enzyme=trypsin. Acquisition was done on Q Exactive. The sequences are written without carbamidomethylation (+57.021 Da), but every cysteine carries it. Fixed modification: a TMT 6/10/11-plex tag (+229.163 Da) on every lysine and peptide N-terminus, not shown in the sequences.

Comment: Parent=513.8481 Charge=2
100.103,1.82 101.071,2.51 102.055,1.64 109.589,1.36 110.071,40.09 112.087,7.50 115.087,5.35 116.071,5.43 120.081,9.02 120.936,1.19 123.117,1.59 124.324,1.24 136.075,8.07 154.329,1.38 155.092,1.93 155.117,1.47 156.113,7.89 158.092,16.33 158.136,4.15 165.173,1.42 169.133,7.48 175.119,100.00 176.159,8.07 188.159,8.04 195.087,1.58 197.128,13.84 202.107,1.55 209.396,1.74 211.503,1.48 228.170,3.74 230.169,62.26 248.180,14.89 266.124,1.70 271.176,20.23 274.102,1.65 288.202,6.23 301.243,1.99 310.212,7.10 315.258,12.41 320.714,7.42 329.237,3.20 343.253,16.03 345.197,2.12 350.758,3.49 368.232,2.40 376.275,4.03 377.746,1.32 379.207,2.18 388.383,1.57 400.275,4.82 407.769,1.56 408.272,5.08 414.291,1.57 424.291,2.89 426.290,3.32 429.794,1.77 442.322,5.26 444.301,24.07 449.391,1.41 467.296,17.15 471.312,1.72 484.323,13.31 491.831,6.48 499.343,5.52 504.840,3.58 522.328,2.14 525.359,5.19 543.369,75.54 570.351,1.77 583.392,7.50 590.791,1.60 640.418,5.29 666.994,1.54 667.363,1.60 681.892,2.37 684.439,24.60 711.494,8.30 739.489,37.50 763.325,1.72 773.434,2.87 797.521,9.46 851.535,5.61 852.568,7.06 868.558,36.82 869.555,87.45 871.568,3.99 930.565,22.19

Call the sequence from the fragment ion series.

Since the precursor at m/z 513.8481 has charge 2+, its neutral mass is 1025.682 Da.

From the C-terminus, the y series, with water plus one proton (19.018) as its origin:
y1 175.119: +156.101 = R
y2 288.202: +113.083 = L/I
y4 484.323: +196.121 = a gap (could be P + V, in either order)
y5 583.392: +99.069 = V
y6 684.439: +101.047 = T
Remaining mass between the last y ion and MH+: 342.25 = L/I with the terminal +229.16

The b ions, taken from the N-terminus, build up from a proton (1.007):
b1 343.253: +342.246 = L/I with the terminal +229.16
b2 444.301: +101.048 = T
b3 543.369: +99.068 = V
b4 640.418: +97.049 = P
b5 739.489: +99.071 = V
b6 852.568: +113.079 = L/I
Remainder from the last b ion to MH+ minus water: 156.11 = R

The peptide in the match is LTVPVLR, at 1025.680 Da by calculation. The mass differences alone cannot distinguish L from I.

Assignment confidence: high, 95%
Ion assignments: 112.087 imm(R-NH3) | 158.092 y1-NH3 | 169.133 int VP-CO | 175.119 y1 | 197.128 int VP | 230.169 cleaved tag | 271.176 y2-NH3 | 288.202 y2 | 310.212 int PVL | 315.258 a1 | 343.253 b1 | 426.290 b2-H2O | 444.301 b2 | 467.296 y4-NH3 | 484.323 y4 | 504.840 prec-H2O^2 | 525.359 b3-H2O | 543.369 b3 | 583.392 y5 | 640.418 b4 | 684.439 y6 | 711.494 a5 | 739.489 b5 | 852.568 b6